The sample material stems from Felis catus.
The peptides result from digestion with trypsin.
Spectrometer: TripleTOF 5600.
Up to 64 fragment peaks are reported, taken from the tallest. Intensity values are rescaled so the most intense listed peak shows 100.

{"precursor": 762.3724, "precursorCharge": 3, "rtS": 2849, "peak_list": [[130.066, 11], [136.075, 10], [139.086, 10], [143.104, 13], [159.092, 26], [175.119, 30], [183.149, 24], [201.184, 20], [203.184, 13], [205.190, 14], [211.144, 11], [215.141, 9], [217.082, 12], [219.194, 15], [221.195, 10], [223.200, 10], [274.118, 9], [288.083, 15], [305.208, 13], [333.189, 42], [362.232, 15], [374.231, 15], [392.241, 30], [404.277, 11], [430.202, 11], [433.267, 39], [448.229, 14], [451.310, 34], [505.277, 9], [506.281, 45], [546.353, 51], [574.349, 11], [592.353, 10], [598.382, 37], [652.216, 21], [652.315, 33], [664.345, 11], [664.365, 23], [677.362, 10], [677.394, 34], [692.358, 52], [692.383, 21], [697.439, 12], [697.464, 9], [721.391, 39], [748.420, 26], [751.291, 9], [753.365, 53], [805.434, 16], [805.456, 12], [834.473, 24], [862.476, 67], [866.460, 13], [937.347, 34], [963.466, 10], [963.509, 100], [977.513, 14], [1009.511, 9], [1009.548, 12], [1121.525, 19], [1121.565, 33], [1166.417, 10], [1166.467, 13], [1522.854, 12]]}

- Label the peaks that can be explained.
  175.119 -> y1 +R, 448.229 -> y3 +SW, 652.315 -> y5 +GF, 753.365 -> y6 +T, 866.460 -> y7 +L, 963.509 -> y8 +P, 392.241 -> b1 +[+304.2054]-S, 506.281 -> b2 +N, 692.358 -> b3 +W, 805.456 -> b4 +L, 862.476 -> b5 +G, 977.513 -> b6 +D, 664.365 -> a3, 834.473 -> a5, 159.092 -> imm. W

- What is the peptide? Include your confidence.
  [+304.2054]-SNWLGDSEEPLTGFSWR (firm)

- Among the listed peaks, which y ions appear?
  y1, y3, y5, y6, y7 and y8.